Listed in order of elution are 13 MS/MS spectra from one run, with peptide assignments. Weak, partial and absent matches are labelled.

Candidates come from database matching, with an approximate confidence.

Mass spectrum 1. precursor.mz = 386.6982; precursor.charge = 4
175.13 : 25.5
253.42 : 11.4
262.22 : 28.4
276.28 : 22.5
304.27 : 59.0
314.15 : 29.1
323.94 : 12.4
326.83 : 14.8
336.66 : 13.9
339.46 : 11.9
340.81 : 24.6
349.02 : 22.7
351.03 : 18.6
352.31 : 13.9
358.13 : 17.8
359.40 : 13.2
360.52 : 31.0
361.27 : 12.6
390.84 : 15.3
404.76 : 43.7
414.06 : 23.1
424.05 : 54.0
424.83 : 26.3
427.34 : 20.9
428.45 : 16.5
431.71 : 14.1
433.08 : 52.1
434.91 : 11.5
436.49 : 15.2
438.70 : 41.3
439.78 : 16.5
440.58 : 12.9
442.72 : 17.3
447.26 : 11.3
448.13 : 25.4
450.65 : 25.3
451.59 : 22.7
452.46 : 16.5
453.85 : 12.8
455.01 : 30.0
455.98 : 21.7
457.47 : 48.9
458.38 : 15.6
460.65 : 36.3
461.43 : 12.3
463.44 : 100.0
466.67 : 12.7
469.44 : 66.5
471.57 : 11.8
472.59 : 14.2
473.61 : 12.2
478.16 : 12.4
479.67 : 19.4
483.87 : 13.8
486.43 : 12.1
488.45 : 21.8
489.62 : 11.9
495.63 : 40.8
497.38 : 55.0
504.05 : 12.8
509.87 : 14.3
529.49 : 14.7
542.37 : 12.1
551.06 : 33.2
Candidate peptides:
1. RAEH[Carbamidomethyl]EQEYIRR (30%)
2. RAE[Carbamidomethyl]HEQEYIRR (25%)
3. [Carbamidomethyl]-RAEHEQEYIRR (20%)
The peaks do not settle the modification site.
Precursor neutral mass: 1542.764 Da
Identified fragments (best match):
mz,ion
175.13,y1
340.81,b5++
404.76,b6++
433.08,y6++
463.44,y10+++
469.44,b7++
497.38,y7++
551.06,b8++ or b4

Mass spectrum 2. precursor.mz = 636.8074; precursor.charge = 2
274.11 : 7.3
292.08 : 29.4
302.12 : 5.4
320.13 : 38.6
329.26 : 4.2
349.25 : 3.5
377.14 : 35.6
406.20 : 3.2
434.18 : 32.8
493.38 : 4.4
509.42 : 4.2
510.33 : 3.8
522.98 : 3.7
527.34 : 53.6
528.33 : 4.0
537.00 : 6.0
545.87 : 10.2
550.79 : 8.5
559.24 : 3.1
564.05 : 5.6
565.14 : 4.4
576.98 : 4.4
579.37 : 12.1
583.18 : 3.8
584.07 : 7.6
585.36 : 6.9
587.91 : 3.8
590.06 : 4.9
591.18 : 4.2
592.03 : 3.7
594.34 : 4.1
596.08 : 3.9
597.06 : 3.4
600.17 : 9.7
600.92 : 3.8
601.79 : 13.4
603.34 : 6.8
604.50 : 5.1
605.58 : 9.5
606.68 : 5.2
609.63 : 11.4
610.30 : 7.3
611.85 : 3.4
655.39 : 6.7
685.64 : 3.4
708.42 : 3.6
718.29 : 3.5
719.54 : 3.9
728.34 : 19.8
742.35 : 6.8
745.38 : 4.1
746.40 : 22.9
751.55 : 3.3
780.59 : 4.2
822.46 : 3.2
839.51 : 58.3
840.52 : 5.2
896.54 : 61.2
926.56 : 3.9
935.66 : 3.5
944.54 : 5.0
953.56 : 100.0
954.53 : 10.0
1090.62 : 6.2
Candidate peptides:
1. [Formyl]-GPHGGPSQPTGPR (90%)
Mods: formylation on the N-terminus | Molecular formula: C53H81N19O18 | Error: -0.4 ppm | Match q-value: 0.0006 | Precursor neutral mass: 1271.600 Da
Identified fragments:
mz,ion
292.08,a3
302.12,b3-H2O
320.13,b3
329.26,y3
349.25,a4
377.14,b4
406.20,a5
434.18,b5
527.34,y5
528.33,y5 isotope
545.87,y11++
594.34,y12++
600.17,b7-H2O
655.39,y6
728.34,b8-H2O
742.35,y7
746.40,b8
822.46,y8-NH3
839.51,y8
840.52,y8 isotope
896.54,y9
944.54,b10
953.56,y10
954.53,y10 isotope
1090.62,y11

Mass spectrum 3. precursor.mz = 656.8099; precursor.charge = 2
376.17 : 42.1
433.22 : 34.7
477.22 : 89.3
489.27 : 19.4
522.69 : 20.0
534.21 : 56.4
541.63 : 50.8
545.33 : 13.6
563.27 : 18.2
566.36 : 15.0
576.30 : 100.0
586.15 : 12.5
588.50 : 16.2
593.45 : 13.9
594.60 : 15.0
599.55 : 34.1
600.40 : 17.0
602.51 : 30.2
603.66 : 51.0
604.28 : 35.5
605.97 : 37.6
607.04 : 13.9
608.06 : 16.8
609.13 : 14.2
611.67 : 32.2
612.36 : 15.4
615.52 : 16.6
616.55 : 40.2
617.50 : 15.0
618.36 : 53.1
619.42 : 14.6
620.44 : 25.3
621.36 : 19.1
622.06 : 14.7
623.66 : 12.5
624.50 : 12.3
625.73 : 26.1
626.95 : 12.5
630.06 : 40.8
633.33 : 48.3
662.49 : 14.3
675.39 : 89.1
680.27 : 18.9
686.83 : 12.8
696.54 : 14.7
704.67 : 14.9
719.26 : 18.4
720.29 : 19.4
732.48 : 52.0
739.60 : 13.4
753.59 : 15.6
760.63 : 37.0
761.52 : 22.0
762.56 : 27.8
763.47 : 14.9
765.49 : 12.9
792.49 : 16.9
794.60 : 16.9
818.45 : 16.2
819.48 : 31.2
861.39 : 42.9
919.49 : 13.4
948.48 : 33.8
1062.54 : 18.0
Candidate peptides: unknown
Precursor neutral mass: 1311.605 Da

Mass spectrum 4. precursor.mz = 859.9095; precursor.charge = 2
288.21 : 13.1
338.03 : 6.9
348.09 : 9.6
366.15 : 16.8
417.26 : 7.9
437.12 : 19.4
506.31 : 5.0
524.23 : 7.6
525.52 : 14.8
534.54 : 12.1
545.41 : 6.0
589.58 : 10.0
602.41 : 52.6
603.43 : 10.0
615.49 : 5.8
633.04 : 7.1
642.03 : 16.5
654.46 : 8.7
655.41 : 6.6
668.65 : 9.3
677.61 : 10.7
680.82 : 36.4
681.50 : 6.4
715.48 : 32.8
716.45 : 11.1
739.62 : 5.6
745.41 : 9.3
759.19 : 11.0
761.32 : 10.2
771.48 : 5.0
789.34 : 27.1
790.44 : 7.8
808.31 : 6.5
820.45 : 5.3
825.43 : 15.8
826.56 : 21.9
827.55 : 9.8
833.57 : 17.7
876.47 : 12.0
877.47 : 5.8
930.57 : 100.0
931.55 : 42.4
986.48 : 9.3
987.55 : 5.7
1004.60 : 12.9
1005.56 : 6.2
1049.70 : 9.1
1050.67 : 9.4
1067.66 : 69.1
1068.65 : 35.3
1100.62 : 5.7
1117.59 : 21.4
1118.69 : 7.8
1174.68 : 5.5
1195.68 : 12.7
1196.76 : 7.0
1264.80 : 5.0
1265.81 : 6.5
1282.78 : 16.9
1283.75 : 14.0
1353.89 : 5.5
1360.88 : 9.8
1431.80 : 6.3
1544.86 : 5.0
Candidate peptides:
1. [Formyl]-SSYASQHSQLGQELR (85%)
Mods: formylation on the N-terminus | Molecular formula: C71H111N23O27 | Error: +1.4 ppm | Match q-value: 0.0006 | Precursor neutral mass: 1717.804 Da
Identified fragments:
mz,ion
288.21,y2
348.09,b3-H2O
366.15,b3
417.26,y3
437.12,b4
506.31,b5-H2O
524.23,b5
525.52,y9-H2O++
534.54,y9++
545.41,y4
589.58,y10-H2O++
602.41,y5
603.43,y5 isotope
633.04,y11-H2O++
642.03,y11++
668.65,y12-H2O++
677.61,y12++
715.48,y6
716.45,y6 isotope
759.19,y13++
771.48,b7-H2O
789.34,b7
790.44,b7 isotope
825.43,y7-H2O
826.56,y7-NH3
827.55,y7-NH3 isotope
876.47,b8
877.47,b8 isotope
930.57,y8
931.55,y8 isotope
986.48,b9-H2O
1004.60,b9
1005.56,b9 isotope
1049.70,y9-H2O
1050.67,y9-NH3
1067.66,y9
1068.65,y9 isotope
1100.62,b10-NH3
1117.59,b10
1118.69,b10 isotope
1174.68,b11
1195.68,y10
1196.76,y10 isotope
1264.80,y11-H2O
1265.81,y11-NH3
1282.78,y11
1283.75,y11 isotope
1353.89,y12
1431.80,b13
1544.86,b14

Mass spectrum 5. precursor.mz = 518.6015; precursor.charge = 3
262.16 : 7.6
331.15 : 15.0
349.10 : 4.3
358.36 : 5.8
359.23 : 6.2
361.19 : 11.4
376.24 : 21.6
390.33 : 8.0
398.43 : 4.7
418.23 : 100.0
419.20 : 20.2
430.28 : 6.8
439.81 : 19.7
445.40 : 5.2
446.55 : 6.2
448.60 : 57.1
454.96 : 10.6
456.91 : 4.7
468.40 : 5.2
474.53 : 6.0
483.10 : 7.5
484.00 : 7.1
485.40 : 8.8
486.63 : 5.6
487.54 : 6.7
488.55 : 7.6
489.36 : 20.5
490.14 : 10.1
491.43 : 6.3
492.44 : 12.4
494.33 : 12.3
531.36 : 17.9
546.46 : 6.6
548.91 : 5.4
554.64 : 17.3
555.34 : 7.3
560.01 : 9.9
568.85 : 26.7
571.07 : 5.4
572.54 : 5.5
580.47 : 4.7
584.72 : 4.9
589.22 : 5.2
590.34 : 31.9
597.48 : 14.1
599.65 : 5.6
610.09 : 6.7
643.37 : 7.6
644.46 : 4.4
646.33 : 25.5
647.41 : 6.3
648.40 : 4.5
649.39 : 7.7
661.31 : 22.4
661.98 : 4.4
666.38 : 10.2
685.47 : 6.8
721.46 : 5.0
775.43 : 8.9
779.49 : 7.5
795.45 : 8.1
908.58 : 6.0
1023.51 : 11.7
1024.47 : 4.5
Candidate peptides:
1. ITH[Carbamidomethyl]QELEDLGVSR (40%)
2. ITHQE[Carbamidomethyl]LEDLGVSR (20%)
3. [Carbamidomethyl]-ITHQELEDLGVSR (10%)
The peaks do not settle the modification site.
Precursor neutral mass: 1552.783 Da
Identified fragments (best match):
mz,ion
262.16,y2
361.19,y3
390.33,b6++
418.23,y4
419.20,y4 isotope
454.96,b7++
531.36,y5
560.01,b9-H2O++
568.85,b9++
597.48,b10++
646.33,y6
647.41,y6 isotope
649.39,b5-NH3
661.31,y11-H2O++
666.38,b5
775.43,y7
779.49,b6
908.58,b7
1023.51,b8
1024.47,b8 isotope

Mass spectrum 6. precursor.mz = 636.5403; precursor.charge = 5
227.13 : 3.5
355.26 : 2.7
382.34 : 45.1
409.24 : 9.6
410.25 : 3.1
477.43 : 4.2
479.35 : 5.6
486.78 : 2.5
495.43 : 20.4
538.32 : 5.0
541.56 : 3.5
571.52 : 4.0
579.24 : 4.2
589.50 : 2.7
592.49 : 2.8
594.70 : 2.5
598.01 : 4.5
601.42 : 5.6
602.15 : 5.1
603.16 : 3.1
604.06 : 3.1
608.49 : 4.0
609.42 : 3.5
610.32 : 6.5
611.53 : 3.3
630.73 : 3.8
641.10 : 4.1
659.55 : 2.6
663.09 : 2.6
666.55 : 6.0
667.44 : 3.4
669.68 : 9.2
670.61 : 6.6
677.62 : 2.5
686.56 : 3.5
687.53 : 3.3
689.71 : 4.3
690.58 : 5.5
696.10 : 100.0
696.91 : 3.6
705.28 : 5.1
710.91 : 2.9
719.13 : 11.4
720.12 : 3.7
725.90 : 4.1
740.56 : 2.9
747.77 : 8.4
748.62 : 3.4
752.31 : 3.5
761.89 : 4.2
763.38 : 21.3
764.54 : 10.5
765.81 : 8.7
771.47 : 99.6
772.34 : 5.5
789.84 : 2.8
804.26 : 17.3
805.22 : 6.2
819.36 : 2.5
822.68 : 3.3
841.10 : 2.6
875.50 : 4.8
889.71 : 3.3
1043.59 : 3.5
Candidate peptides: unknown
Precursor neutral mass: 3177.665 Da

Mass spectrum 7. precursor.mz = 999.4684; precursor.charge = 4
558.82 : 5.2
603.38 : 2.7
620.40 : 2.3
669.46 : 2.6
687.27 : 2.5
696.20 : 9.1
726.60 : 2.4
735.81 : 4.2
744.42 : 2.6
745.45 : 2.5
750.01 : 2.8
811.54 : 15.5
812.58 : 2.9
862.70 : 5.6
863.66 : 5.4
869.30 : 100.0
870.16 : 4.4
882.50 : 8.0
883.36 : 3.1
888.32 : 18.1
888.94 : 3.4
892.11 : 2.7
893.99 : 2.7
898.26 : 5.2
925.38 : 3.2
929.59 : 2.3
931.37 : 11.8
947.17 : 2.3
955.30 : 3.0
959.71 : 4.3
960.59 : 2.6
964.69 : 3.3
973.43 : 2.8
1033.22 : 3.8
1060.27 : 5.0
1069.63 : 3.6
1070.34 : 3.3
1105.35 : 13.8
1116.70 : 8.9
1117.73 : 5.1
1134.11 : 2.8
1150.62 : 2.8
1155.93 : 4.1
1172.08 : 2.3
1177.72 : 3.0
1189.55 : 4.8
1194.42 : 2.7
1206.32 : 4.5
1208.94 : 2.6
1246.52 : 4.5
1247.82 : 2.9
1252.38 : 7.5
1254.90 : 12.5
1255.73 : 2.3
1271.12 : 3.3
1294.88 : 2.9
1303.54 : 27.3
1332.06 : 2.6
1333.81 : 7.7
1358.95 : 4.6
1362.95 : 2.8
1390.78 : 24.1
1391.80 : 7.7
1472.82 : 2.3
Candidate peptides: unidentified
Precursor neutral mass: 3993.844 Da

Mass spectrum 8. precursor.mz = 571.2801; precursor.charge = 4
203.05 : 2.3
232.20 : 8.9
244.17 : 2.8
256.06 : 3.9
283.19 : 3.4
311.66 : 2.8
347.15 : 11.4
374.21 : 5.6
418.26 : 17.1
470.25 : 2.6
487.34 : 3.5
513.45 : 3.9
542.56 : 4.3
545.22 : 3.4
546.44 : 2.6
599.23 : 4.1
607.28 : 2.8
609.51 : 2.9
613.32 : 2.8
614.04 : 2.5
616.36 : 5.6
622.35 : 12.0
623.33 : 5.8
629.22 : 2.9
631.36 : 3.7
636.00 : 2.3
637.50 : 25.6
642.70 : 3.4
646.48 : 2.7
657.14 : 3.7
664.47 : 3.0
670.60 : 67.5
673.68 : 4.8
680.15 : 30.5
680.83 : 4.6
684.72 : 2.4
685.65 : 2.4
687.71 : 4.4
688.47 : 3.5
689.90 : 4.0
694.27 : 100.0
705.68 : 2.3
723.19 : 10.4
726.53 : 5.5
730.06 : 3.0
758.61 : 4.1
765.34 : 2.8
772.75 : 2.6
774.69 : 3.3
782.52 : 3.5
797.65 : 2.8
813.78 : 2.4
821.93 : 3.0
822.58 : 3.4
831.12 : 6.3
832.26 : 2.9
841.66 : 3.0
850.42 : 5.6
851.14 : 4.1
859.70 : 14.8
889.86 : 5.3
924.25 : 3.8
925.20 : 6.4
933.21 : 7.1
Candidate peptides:
1. DSAVDLSSLKH[Carbamidomethyl]SYSLGFADGR (35%)
2. DSAVDLSSLK[Carbamidomethyl]HSYSLGFADGR (30%)
3. DSAVD[Carbamidomethyl]LSSLKHSYSLGFADGR (5%)
The peaks do not settle the modification site.
Precursor neutral mass: 2281.091 Da
Identified fragments (best match):
mz,ion
203.05,b2
232.20,y2
347.15,y3
418.26,y4
470.25,b5-H2O
622.35,y6
623.33,y6 isotope
637.50,y17+++
670.60,y18+++
694.27,y19+++
723.19,y20+++
859.70,b16++

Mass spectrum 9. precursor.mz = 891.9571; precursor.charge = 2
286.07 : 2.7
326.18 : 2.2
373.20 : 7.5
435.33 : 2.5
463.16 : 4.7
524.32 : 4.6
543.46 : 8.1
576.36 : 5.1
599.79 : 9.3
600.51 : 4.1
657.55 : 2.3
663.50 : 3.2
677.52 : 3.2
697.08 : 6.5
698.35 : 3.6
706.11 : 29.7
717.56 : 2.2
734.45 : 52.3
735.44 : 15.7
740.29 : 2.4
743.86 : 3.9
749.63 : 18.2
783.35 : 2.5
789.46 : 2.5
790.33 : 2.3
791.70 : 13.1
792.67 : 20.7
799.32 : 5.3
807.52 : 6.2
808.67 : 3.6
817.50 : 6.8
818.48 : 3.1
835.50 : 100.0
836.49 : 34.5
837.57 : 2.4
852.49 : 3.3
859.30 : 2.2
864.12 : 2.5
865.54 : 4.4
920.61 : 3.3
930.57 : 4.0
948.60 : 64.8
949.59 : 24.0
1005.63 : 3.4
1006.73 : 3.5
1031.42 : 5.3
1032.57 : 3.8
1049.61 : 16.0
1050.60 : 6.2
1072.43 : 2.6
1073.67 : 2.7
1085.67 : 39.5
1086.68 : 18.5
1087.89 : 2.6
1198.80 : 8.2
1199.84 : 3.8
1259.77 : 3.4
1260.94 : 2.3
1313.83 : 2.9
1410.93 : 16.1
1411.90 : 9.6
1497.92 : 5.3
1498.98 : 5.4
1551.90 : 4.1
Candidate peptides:
1. [Formyl]-SAVSPDLHITPIYEGR (65%)
2. S[Formyl]AVSPDLHITPIYEGR (20%)
The peaks do not settle the modification site.
Precursor neutral mass: 1781.900 Da
Identified fragments (best match):
mz,ion
373.20,b4
524.32,y4
543.46,y9++
599.79,y10++
657.55,y11++
698.35,b7
706.11,y12++
734.45,y6
735.44,y6 isotope
749.63,y13++
807.52,a8
835.50,y7 or b8
920.61,a9
948.60,y8
949.59,y8 isotope
1049.61,b10
1050.60,b10 isotope
1085.67,y9
1086.68,y9 isotope
1198.80,y10
1199.84,y10 isotope
1259.77,b12
1260.94,b12 isotope
1313.83,y11
1410.93,y12
1411.90,y12 isotope
1497.92,y13
1498.98,y13 isotope
1551.90,b14

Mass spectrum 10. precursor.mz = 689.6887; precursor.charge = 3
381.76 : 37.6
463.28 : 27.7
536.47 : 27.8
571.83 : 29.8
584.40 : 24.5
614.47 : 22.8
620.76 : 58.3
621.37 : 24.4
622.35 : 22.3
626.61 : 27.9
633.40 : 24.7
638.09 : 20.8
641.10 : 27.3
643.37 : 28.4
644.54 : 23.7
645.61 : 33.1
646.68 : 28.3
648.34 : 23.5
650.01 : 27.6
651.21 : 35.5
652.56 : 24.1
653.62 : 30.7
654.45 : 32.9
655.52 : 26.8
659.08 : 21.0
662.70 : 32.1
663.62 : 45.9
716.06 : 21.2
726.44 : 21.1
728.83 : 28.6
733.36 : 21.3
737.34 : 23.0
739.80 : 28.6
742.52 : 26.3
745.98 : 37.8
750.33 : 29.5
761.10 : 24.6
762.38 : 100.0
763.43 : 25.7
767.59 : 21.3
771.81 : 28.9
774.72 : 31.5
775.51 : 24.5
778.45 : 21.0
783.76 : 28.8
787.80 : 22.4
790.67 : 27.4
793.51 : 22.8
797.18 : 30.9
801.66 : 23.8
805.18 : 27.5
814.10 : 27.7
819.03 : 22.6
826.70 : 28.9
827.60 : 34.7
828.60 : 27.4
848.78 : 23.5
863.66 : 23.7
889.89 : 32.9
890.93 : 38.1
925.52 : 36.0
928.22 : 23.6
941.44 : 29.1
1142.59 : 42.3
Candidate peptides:
1. [Carbamidomethyl]-LSLAAAAGDPFAYPGAGGLYK (35%)
Precursor neutral mass: 2066.044 Da
Identified fragments:
mz,ion
381.76,y8++
536.47,b11++
571.83,b12++
584.40,b6
620.76,y12++
648.34,y7-NH3
653.62,b13++
742.52,y15++
762.38,y8
763.43,y8 isotope
827.60,b9
925.52,y9
1142.59,b12

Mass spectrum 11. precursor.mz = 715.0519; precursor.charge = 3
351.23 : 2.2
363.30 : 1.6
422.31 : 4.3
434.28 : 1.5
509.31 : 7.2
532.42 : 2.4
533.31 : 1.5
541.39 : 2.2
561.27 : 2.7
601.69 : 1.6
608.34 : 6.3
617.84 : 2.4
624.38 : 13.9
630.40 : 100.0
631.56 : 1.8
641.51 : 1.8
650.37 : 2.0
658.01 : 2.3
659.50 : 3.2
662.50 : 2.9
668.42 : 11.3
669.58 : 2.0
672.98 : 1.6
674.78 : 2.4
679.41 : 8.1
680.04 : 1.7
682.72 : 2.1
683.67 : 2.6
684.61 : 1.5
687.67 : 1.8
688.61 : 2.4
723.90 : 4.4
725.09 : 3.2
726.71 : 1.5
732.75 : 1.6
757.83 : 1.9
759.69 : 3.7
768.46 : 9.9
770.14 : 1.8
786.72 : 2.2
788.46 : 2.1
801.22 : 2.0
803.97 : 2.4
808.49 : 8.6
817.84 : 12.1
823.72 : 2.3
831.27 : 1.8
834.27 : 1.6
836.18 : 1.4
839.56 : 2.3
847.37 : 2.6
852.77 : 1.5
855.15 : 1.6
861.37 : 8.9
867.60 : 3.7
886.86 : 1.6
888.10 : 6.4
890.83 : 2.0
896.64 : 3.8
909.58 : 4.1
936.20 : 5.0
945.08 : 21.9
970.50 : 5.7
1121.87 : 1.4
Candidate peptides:
1. [Formyl]-ILPGGAAEQAGKLTEAVSAFGK (80%)
Precursor neutral mass: 2142.134 Da
Identified fragments:
mz,ion
351.23,y3
422.31,y4
509.31,y5
561.27,b12++
617.84,b13++
624.38,y20-H2O+++
630.40,y20+++
668.42,b14++
679.41,y7
768.46,y15++ or b16++
803.97,y16++
808.49,y8
817.84,b17++
839.56,y17++
847.37,b9-H2O
861.37,b18++
896.64,y19++
909.58,y9
945.08,y20++
970.50,b20++

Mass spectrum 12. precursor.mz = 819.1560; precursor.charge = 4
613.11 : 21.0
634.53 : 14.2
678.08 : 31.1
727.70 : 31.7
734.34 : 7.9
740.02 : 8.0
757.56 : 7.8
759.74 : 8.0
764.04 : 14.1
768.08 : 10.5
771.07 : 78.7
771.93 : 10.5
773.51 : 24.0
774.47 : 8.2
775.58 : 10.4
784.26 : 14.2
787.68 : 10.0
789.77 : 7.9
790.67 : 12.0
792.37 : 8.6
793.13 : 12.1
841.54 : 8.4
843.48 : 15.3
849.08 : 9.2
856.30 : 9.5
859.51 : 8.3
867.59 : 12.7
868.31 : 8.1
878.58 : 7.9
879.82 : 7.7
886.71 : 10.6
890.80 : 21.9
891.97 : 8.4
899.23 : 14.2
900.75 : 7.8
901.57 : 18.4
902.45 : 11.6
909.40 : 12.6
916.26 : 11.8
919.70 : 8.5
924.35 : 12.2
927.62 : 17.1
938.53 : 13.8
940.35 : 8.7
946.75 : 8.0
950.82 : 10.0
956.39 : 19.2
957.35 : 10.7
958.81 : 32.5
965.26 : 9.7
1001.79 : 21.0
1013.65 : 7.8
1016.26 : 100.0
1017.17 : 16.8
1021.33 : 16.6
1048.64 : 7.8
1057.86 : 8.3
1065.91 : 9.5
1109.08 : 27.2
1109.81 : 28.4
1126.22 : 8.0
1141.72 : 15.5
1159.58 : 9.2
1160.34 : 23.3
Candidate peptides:
1. VLTEAVDDITSVDDFLSVSENHILE[Carbamidomethyl]DVNK (25%)
2. VLTEAVDDITSVDDFLSVSENHILED[Carbamidomethyl]VNK (20%)
3. VLTEAVDDITSVDDFLSVSENH[Carbamidomethyl]ILEDVNK (10%)
4. VLTEAVDDITSVDDFLSVSE[Carbamidomethyl]NHILEDVNK (5%)
The peaks do not settle the modification site.
Precursor neutral mass: 3272.595 Da
Identified fragments (best match):
mz,ion
678.08,y11++ or y17+++
771.07,y13++
867.59,b16++
900.75,y15++
956.39,b9
957.35,b9 isotope
958.81,y16++
1016.26,y17++
1109.08,y19++
1159.58,y20++

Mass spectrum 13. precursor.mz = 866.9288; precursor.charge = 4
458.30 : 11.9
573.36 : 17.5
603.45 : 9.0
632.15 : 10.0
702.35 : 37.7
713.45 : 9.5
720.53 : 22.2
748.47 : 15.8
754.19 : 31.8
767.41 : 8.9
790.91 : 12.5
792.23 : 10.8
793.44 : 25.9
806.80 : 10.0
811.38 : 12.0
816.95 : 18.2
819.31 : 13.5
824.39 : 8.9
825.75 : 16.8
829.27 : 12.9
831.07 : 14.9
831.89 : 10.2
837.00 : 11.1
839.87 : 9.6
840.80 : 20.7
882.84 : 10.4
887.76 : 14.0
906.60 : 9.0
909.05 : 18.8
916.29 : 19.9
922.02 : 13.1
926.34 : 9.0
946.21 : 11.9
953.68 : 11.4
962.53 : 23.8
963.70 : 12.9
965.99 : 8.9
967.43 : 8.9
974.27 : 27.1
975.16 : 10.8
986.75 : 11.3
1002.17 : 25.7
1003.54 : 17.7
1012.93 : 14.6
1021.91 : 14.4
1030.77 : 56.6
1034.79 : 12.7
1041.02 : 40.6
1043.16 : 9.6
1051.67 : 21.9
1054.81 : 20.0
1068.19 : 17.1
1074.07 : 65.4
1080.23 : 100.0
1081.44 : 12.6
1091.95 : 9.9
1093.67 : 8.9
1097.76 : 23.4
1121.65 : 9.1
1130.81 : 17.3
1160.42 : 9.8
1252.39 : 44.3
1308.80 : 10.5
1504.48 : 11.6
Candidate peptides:
1. LH[Carbamidomethyl]DSISEEGFHYLVFDLVTGGELFEDIVAR (25%)
2. LHDSISEEGFH[Carbamidomethyl]YLVFDLVTGGELFEDIVAR (15%)
3. LHDSISE[Carbamidomethyl]EGFHYLVFDLVTGGELFEDIVAR (10%)
4. LHD[Carbamidomethyl]SISEEGFHYLVFDLVTGGELFEDIVAR (10%)
The peaks do not settle the modification site.
Precursor neutral mass: 3463.686 Da
Identified fragments (best match):
mz,ion
458.30,y4
573.36,y5
603.45,y11++
702.35,y6
754.19,b19+++
793.44,b13++
922.02,b24+++
962.53,y8
963.70,y8 isotope
974.27,b16++
1030.77,b17++
1041.02,b27+++
1074.07,b28+++
1080.23,b18++
1097.76,b29+++
1121.65,b19-H2O++
1130.81,b19++
1252.39,b22++
1308.80,b23++
1504.48,b26++

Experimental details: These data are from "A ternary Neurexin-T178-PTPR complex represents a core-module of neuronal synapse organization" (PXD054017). The study's record names Mus musculus and Rattus norvegicus. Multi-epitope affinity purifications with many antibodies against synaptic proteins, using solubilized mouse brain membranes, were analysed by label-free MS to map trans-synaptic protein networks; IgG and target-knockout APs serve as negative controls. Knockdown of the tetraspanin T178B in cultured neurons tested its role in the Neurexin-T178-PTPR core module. Proteins were digested with trypsin. Fragment masses are of low resolution, good to about 0.5 m/z.